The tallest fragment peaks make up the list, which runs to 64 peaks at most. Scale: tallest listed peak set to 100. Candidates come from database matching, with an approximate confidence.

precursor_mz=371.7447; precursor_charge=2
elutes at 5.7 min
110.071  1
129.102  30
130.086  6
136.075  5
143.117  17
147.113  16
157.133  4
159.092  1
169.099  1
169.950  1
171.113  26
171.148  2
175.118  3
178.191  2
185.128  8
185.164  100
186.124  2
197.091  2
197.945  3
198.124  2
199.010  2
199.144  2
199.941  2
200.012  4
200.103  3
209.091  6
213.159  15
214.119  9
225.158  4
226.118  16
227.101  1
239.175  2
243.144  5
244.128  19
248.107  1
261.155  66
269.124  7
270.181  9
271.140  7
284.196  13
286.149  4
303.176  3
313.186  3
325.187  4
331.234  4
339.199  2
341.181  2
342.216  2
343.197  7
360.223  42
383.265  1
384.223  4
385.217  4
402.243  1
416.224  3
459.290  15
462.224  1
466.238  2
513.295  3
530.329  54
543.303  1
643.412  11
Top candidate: VIAVVNK
Chance of being right: 99%
Close rivals: n/a
PTMs: none
Calculated monoisotopic mass: 741.4749 Da
Precursor mass error: -0.0 ppm
Bond coverage: 6 of 6
Precursor neutral mass: 741.475 Da
Order not fixed by the main ion series: none
Assignments: [(129.102, "y1-H2O"), (130.086, "y1-NH3"), (143.117, "AV-CO internal"), (147.113, "y1"), (157.133, "IA-CO internal"), (171.113, "AV internal"), (171.148, "VV-CO internal"), (185.128, "IA internal"), (185.164, "a2"), (186.124, "VN-CO internal"), (199.144, "VV internal"), (213.159, "b2"), (214.119, "VN internal"), (243.144, "y2-H2O"), (244.128, "y2-NH3"), (261.155, "y2"), (270.181, "AVV internal"), (284.196, "b3"), (313.186, "VVN internal"), (342.216, "y3-H2O"), (343.197, "y3-NH3"), (360.223, "y3"), (383.265, "b4"), (384.223, "AVVN internal"), (459.290, "y4"), (530.329, "y5"), (643.412, "y6")]

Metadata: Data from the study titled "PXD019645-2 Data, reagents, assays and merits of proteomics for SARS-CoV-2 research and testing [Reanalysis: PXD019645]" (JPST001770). Digestion of the proteins employed trypsin. Note that the instrument was Orbitrap Fusion Lumos.